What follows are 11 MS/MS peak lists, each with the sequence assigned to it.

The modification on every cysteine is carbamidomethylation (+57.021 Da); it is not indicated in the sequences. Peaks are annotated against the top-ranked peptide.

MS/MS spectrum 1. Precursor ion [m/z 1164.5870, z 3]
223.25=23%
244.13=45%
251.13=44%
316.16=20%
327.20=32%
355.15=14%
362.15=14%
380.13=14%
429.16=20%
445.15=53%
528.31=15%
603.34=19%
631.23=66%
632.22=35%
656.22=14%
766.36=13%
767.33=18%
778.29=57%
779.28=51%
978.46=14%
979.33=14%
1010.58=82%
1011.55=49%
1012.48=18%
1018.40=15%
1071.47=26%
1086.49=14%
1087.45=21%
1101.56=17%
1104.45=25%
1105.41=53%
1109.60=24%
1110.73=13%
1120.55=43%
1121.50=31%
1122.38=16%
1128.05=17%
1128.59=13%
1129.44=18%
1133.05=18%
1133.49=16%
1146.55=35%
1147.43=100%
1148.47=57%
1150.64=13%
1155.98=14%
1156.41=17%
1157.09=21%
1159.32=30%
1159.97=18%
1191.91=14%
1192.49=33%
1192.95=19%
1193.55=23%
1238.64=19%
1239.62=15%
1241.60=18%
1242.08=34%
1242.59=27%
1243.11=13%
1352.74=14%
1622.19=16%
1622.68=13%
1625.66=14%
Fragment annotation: 244.13 -> y2, 429.16 -> y4, 528.31 -> y5, 656.22 -> y6, 1010.58 -> y9, 1109.60 -> y10, 1238.64 -> y11, 1150.64 -> y20 2+, 251.13 -> b2, 380.13 -> b3, 766.36 -> b6, 978.46 -> b16 2+, 1071.47 -> b18 2+, 1128.05 -> b19 2+, 1191.91 -> b20 2+, 1242.08 -> b21 2+, 355.15 -> y3-NH3, 362.15 -> b3-H2O, 767.33 -> y7-NH3 or y20 3+, 1011.55 -> y9 13C, 1110.73 -> y10 13C, 1239.62 -> y11 13C
Top candidate: HLEEQEGQLKHLEQQQGQLEVPEQQVGQPK
Certainty: highly likely, 90%

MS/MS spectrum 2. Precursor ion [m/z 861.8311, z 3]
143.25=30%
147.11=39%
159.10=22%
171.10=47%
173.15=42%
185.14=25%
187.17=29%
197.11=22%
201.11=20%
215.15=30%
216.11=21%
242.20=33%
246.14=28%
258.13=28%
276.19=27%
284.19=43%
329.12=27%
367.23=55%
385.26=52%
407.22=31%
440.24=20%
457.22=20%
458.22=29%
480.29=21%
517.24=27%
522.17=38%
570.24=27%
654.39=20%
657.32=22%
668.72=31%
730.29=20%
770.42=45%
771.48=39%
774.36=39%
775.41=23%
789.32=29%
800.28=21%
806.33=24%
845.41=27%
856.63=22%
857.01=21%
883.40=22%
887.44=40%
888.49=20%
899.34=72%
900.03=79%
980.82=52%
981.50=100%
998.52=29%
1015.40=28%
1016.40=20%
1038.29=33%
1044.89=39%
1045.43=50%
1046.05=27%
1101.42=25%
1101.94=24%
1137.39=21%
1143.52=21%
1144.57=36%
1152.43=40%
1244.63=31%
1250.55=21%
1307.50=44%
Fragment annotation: 147.11 -> y1, 246.14 -> y2, 517.24 -> y5, 774.36 -> y7, 887.44 -> y8, 1015.40 -> y9, 1143.52 -> y10, 1244.63 -> y11, 201.11 -> b2, 458.22 -> b4, 657.32 -> b6, 770.42 -> b7, 998.52 -> y9-NH3, 440.24 -> b4-H2O, 173.15 -> a2, 329.12 -> b3 or b6 2+, 775.41 -> y7 13C, 888.49 -> y8 13C, 1016.40 -> y9 13C
Top candidate: SLKEQAIKITNLTQQLEQASIVK
Certainty: almost certain, 99%

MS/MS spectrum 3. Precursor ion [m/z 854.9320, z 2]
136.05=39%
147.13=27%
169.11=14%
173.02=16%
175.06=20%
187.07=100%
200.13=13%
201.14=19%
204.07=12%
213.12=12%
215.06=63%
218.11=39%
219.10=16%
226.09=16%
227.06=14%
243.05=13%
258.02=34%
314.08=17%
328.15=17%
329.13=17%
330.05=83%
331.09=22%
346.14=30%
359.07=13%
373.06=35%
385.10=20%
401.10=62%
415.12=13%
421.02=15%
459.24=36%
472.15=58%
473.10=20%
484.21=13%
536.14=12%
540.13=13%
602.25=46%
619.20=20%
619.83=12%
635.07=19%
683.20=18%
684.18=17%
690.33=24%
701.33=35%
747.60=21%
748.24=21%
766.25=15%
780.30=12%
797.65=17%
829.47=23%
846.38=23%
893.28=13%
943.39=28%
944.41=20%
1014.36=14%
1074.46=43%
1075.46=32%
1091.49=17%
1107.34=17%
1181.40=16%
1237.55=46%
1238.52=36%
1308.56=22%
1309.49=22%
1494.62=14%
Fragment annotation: 175.06 -> y1, 385.10 -> y3, 472.15 -> y4, 766.25 -> y6, 1494.62 -> y12, 215.06 -> b2, 459.24 -> b4, 701.33 -> b6, 829.47 -> b7, 943.39 -> b8, 1237.55 -> b10, 683.20 -> b6-H2O, 187.07 -> a2, 748.24 -> y12 2+ or y6-H2O, 136.05 -> immonium Y, 473.10 -> y4 13C, 944.41 -> b8 13C, 1238.52 -> b10 13C
Top candidate: TLEDIEKNYMSPLR
Certainty: almost certain, 99%

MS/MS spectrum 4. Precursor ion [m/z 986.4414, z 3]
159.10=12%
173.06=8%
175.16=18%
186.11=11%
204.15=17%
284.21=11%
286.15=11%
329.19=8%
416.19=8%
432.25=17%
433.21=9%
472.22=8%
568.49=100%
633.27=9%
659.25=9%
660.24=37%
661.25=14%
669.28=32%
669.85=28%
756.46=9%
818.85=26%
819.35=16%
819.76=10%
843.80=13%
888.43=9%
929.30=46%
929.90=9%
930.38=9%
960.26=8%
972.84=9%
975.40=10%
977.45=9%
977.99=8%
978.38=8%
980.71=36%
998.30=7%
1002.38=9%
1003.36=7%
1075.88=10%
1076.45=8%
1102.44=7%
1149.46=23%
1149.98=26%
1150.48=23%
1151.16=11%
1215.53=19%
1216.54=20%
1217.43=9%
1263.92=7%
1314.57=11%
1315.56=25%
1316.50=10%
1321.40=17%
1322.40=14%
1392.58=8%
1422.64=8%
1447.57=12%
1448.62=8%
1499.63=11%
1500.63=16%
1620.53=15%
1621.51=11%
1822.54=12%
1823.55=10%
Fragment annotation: 175.16 -> y1, 432.25 -> y4, 568.49 -> y10 2+, 669.28 -> y12 2+, 818.85 -> y15 2+, 998.30 -> y18 2+, 1075.88 -> y20 2+, 1149.98 -> y21 2+, 1315.56 -> y24 2+, 929.30 -> y25 3+, 173.06 -> b2, 329.19 -> b3, 416.19 -> b4, 660.24 -> b6, 1321.40 -> b12, 1620.53 -> b15, 1822.54 -> b17, 1263.92 -> b23 2+, 1392.58 -> b26 2+, 286.15 -> y2-H2O, 980.71 -> precursor-H2O 3+, 661.25 -> b6 13C, 1322.40 -> b12 13C, 1621.51 -> b15 13C, 1823.55 -> b17 13C
Top candidate: GDRSEDFGVNEDLADSDARALYEAGER
Certainty: highly likely, 90%

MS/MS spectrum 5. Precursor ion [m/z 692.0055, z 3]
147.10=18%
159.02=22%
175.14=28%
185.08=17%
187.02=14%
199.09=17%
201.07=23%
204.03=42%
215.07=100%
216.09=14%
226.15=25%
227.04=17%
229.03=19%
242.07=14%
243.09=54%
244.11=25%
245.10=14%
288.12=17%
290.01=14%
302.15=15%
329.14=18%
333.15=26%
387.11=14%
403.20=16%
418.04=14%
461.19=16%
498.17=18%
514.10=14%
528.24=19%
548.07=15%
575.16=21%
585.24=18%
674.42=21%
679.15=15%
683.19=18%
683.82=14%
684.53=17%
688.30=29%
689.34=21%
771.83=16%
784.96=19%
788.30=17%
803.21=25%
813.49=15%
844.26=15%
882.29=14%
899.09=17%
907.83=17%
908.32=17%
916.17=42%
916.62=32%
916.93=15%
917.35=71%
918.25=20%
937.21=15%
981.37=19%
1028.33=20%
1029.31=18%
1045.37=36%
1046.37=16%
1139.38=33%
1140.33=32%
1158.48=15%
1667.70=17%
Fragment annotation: 147.10 -> y1, 333.15 -> y2, 461.19 -> y3, 575.16 -> y4, 288.12 -> y4 2+, 688.30 -> y5, 803.21 -> y6, 917.35 -> y7, 1045.37 -> y8, 1158.48 -> y9, 771.83 -> y12 2+, 916.17 -> y14 2+, 981.37 -> y15 2+, 243.09 -> b2, 403.20 -> b3, 788.30 -> b6, 514.10 -> b4-H2O, 1139.38 -> b9-H2O, 215.07 -> a2, 159.02 -> immonium W, 918.25 -> y7 13C, 1046.37 -> y8 13C
Top candidate: LECEKQQIQNDLNQWK
Certainty: almost certain, 99%

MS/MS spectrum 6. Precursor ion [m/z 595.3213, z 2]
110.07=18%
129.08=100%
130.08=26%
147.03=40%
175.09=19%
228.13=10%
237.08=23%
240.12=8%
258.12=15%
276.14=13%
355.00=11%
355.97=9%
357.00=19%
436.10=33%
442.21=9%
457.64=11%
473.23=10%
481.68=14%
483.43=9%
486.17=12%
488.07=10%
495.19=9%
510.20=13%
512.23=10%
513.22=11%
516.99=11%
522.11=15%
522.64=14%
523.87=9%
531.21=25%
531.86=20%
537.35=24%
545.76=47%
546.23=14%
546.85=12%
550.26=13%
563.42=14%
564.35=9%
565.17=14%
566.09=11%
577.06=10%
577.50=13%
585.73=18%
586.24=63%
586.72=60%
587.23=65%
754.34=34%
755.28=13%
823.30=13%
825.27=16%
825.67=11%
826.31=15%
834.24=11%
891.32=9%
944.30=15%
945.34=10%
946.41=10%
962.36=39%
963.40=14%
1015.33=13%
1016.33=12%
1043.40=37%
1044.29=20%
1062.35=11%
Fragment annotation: 147.03 -> y1, 276.14 -> y2, 436.10 -> y3, 565.17 -> y4, 834.24 -> y6, 962.36 -> y7, 481.68 -> y7 2+, 545.76 -> y8 2+, 228.13 -> b2, 512.23 -> b4, 754.34 -> b6, 1043.40 -> b8, 129.08 -> y1-H2O, 495.19 -> b4-NH3, 586.24 -> precursor-H2O 2+, 587.23 -> precursor-NH3 2+, 755.28 -> b6 13C, 963.40 -> y7 13C, 1044.29 -> b8 13C
Top candidate: VKQRLECEK
Certainty: almost certain, 99%

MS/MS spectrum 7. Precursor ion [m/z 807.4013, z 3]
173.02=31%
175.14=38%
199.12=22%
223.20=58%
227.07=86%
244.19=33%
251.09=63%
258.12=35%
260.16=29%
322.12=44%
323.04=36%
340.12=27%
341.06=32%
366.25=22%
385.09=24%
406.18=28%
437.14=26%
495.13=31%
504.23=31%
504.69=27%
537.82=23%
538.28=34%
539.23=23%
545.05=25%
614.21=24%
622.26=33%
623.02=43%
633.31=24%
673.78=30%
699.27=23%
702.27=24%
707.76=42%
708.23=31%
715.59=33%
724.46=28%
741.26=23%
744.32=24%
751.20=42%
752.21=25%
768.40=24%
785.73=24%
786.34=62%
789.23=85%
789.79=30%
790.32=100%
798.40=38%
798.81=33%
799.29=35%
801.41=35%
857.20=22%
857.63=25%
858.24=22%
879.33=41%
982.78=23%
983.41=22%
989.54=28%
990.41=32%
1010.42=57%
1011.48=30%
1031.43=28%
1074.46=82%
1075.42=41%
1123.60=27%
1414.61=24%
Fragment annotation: 260.16 -> y2, 1074.46 -> y9, 537.82 -> y9 2+, 707.76 -> y12 2+, 251.09 -> b2, 366.25 -> b3, 622.26 -> b5, 751.20 -> b6, 879.33 -> b7, 504.23 -> b8 2+, 673.78 -> b11 2+, 702.27 -> y6-H2O, 990.41 -> b8-NH3, 223.20 -> a2 or y4 2+, 801.41 -> precursor-H2O 3+, 752.21 -> b6 13C, 1075.42 -> y9 13C
Top candidate: HLDQQEKQPELPEQQM[Oxidation]GQLK
Certainty: highly likely, 90%

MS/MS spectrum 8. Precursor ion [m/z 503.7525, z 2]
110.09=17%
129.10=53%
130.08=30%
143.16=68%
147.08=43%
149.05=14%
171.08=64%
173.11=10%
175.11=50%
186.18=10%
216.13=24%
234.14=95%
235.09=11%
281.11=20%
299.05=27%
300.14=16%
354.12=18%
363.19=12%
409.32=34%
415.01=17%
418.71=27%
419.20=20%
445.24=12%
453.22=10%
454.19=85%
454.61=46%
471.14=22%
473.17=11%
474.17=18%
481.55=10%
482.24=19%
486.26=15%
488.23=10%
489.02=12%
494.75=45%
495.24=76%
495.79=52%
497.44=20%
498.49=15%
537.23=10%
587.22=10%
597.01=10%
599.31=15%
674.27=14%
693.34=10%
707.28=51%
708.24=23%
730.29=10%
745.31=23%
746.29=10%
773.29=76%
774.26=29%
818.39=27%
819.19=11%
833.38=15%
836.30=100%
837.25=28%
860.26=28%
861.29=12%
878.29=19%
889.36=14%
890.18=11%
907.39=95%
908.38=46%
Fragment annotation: 147.08 -> y1, 234.14 -> y2, 363.19 -> y3, 707.28 -> y6, 354.12 -> y6 2+, 836.30 -> y7, 418.71 -> y7 2+, 907.39 -> y8, 454.19 -> y8 2+, 171.08 -> b2, 300.14 -> b3, 587.22 -> b5, 773.29 -> b7, 860.26 -> b8, 129.10 -> y1-H2O, 216.13 -> y2-H2O, 889.36 -> y8-H2O, 143.16 -> a2, 745.31 -> a7, 495.24 -> precursor-H2O 2+, 708.24 -> y6 13C, 774.26 -> b7 13C, 837.25 -> y7 13C, 861.29 -> b8 13C, 908.38 -> y8 13C
Top candidate: VAEMRGESK
Certainty: almost certain, 99%

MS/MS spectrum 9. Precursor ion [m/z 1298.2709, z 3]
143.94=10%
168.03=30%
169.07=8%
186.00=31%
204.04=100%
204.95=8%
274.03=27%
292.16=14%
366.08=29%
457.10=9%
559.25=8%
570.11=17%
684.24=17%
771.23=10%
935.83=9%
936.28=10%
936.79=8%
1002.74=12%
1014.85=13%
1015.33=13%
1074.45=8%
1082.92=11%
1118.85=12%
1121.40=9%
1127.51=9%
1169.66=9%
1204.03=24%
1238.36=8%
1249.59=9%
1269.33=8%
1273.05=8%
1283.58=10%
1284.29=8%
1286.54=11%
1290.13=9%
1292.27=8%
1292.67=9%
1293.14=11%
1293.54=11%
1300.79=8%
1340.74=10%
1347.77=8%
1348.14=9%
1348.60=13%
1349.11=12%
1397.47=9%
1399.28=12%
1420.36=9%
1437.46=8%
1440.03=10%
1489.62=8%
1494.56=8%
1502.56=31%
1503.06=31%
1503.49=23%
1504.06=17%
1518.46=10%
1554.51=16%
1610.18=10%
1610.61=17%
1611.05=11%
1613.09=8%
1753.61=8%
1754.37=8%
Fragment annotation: 570.11 -> y4, 1014.85 -> y19 2+, 1082.92 -> y20 2+, 1118.85 -> y21 2+, 1204.03 -> y23 2+, 1348.14 -> y25 2+, 1397.47 -> y26 2+, 1502.56 -> y28 2+, 1610.61 -> y31 2+, 1753.61 -> y34 2+, 559.25 -> b6, 771.23 -> b9-NH3, 1283.58 -> b27-H2O 2+, 1292.27 -> precursor-H2O 3+
Top candidate: GGICNGDGGTPLVCEGLAHGVASFSLGPCGRGPDFFTR
Certainty: highly likely, 90%

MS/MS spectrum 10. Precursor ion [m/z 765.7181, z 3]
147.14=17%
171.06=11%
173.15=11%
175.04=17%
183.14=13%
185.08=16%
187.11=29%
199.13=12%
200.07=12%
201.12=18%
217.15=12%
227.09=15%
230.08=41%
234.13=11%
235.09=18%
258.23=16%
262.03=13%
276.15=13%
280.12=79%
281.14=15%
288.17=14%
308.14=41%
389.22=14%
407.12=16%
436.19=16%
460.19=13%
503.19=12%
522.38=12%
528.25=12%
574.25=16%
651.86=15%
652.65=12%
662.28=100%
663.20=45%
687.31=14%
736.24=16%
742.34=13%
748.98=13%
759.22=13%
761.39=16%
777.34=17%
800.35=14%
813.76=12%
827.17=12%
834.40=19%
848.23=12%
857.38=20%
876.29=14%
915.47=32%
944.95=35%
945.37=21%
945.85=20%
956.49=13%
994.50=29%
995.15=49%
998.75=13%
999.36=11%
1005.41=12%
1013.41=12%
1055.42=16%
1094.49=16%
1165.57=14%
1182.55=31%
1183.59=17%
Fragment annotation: 147.14 -> y1, 276.15 -> y2, 389.22 -> y3, 503.19 -> y4, 574.25 -> y5, 687.31 -> y6, 800.35 -> y7, 915.47 -> y8, 522.38 -> y9 2+, 736.24 -> y13 2+, 944.95 -> y16 2+, 994.50 -> y17 2+, 308.14 -> b2, 407.12 -> b3, 258.23 -> y2-H2O, 1005.41 -> b8-H2O, 280.12 -> a2
Top candidate: CFVFDRPTNDKDLLANIEK
Certainty: almost certain, 99%

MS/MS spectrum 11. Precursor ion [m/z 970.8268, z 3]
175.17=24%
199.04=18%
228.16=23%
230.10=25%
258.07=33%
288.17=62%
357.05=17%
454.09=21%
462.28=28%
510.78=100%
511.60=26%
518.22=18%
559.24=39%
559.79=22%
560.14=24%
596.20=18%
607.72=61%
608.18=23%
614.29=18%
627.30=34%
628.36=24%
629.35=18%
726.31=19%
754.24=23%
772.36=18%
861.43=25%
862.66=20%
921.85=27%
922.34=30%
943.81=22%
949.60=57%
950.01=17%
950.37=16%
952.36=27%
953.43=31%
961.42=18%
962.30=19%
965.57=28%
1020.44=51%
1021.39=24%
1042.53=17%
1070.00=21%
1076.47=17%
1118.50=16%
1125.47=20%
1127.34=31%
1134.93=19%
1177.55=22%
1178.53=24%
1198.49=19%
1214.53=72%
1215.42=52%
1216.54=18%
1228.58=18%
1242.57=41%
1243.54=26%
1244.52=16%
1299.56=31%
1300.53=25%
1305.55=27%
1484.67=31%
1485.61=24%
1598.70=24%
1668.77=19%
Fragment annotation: 175.17 -> y1, 518.22 -> y4, 861.43 -> y7, 1076.47 -> y9, 1177.55 -> y10, 1305.55 -> y11, 1020.44 -> y18 2+, 1070.00 -> y19 2+, 1134.93 -> y20 2+, 1198.49 -> y21 2+, 258.07 -> b5 2+, 772.36 -> b7, 961.42 -> b18 2+, 614.29 -> y5-NH3, 754.24 -> b7-H2O, 1042.53 -> b10-NH3, 952.36 -> b18-H2O 2+, 288.17 -> y2 or b3
Top candidate: SAELNKEVSTNTAM[Oxidation]IQTSKTEITELR
Certainty: highly likely, 90%

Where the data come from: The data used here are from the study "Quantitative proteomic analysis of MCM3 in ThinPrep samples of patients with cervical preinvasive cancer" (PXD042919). Organism(s): Homo sapiens. Proteolytic enzyme: trypsin. Fragments were measured at unit resolution, so match them within 0.5 m/z.